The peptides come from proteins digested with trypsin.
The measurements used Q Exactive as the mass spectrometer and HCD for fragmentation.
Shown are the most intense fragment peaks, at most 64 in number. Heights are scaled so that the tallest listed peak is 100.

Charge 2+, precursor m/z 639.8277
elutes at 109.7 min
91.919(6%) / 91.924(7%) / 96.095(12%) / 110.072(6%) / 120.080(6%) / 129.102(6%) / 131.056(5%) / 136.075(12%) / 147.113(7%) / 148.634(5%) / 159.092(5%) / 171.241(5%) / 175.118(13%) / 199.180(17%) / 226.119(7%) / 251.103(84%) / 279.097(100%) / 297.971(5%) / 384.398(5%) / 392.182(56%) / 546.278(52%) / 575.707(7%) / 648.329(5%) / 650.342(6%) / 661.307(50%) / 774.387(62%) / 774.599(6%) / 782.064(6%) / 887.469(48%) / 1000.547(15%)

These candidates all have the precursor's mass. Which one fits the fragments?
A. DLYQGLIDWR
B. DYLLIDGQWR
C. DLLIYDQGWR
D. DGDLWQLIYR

B
Series b and y, matched ions: 3 for A, 8 for B, 3 for C and 1 for D.

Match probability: 99%
Matched peaks: 136.075 = immonium Y | 159.092 = immonium W | 175.118 = y1 | 251.103 = a2 | 279.097 = b2 | 392.182 = b3 | 546.278 = y4 | 661.307 = y5 | 774.387 = y6 | 887.469 = y7 | 1000.547 = y8